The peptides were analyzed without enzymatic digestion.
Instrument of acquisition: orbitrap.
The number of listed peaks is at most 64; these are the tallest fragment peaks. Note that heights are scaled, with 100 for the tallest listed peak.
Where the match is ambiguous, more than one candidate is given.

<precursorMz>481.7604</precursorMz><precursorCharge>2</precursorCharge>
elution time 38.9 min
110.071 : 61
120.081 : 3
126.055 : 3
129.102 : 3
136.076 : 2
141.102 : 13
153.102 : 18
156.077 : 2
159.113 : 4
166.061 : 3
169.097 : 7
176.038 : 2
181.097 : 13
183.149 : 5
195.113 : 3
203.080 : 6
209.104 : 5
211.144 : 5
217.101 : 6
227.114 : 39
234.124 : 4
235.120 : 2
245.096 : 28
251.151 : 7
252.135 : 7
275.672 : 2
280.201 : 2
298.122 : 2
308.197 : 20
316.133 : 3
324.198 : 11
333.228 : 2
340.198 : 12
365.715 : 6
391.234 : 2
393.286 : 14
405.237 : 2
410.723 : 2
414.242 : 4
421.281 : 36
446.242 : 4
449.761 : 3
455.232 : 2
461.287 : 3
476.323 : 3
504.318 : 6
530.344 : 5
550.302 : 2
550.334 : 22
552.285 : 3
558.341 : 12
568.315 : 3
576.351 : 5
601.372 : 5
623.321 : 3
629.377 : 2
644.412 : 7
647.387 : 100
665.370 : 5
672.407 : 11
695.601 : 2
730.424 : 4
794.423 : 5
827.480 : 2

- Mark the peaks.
  immonium H	110.071
a2	141.102
b2	169.097
int(PI-CO)	183.149
int(PP)	195.113
y2-H2O	209.104
int(PI)	211.144
int(PM[Oxidation]-CO)	217.101
y2	227.114
int(PM[Oxidation])	245.096
int(IH)	251.151
b3-CH4SO	252.135
y5^2+	275.672
b3-H2O	298.122
int(PPI)	308.197
b3	316.133
y6^2+	324.198
y3	340.198
y8-CH4SO^2+	414.242
int(PPII)	421.281
y8^2+	446.242
prec-CH4SO^2+	449.761
int(M[Oxidation]PPI)	455.232
int(PIIH)	461.287
y5	550.334
int(PM[Oxidation]PPI)	552.285
int(PPIIH)	558.341
b6	623.321
y6	647.387
int(PM[Oxidation]PPII)	665.370
b7-CH4SO	672.407
y7-CH4SO	730.424
y7	794.423
y8-CH4SO	827.480

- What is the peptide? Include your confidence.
  #1 APM[Oxidation]PPIIHA (firm)

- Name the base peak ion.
  m/z 647.387 is labelled y6, which refers to the last 6 residues (PPIIHA), charge 1+.